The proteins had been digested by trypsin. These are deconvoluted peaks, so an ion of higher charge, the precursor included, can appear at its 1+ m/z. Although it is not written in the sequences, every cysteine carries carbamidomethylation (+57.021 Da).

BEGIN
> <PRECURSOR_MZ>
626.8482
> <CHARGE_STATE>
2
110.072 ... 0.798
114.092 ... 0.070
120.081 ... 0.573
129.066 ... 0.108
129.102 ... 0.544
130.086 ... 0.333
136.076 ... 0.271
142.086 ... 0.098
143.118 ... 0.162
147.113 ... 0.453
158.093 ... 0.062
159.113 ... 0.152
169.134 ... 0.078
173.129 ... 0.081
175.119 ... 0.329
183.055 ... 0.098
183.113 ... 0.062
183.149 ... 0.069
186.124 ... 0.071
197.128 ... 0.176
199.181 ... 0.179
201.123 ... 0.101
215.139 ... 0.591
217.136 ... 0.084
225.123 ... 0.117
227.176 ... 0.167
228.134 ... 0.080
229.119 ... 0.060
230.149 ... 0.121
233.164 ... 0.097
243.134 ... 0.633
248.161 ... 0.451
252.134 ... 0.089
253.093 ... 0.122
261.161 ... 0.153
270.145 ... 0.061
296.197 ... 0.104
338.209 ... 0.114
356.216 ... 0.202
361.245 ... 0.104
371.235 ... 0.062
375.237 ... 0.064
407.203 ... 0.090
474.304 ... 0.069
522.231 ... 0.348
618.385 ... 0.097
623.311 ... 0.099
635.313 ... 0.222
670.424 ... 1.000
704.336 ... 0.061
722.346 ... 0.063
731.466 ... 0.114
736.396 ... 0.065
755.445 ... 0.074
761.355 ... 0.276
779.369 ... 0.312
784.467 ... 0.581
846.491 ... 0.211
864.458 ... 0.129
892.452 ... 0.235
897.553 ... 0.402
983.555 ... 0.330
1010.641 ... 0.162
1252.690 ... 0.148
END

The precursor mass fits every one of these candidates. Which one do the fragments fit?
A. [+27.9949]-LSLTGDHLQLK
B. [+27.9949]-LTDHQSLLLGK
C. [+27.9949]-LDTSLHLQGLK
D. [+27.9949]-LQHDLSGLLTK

The answer is D.

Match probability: 0.85
Marked peaks: imm H 110.072, a_1 114.092, y_1-18 129.102, y_1-17 130.086, b_1 142.086, y_1 147.113, y_2-18 230.149, y_2 248.161, b_2-18 252.134, b_2 270.145, y_3 361.245, b_3 407.203, b_4 522.231, y_6 618.385, b_5 635.313, b_6-18 704.336, b_6 722.346, y_7 731.466, b_7-18 761.355, b_7 779.369, y_8 846.491, a_8 864.458, b_8 892.452, y_9 983.555, precursor 1252.690